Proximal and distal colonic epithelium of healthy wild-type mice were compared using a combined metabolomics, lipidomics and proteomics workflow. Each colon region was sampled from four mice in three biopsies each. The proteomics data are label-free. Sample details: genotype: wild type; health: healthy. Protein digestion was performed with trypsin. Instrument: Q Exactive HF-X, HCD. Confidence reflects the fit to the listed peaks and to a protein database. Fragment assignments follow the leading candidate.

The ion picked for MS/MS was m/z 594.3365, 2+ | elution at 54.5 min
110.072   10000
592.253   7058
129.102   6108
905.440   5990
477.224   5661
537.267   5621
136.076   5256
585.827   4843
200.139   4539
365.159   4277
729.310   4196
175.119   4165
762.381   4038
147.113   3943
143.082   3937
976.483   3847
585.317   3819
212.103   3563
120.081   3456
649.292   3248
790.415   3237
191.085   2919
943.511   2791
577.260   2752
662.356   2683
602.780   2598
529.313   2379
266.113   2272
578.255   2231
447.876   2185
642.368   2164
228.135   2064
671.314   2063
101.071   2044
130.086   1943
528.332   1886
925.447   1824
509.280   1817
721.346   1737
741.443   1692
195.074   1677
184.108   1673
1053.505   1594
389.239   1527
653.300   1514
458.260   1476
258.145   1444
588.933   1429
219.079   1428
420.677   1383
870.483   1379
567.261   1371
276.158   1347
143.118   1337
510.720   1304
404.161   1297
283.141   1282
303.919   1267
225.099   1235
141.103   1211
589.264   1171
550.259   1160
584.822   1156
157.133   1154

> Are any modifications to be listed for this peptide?
No modification to report.

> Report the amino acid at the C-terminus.
That is arginine (R).

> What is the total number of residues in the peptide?
A total of 10 residues.

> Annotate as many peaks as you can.
y1 175.119; y4 528.332; y5 642.368; y6 741.443; y7 870.483; y8++ 509.280; a2 143.118; precursor-H2O++ 585.317; precursor-NH3++ 585.827; immonium Q 101.071; immonium F 120.081

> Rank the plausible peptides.
#1 GLFEVNPQKR, 90%
Probable co-eluting peptide: NPADGAC[Carbamidomethyl]LLEK/2 at m/z 594.29, with y1 147.113; b2 212.103; y2 276.158; b3 283.141; y3 389.239; y5 662.356; y7 790.415; y8 905.440; y9 976.483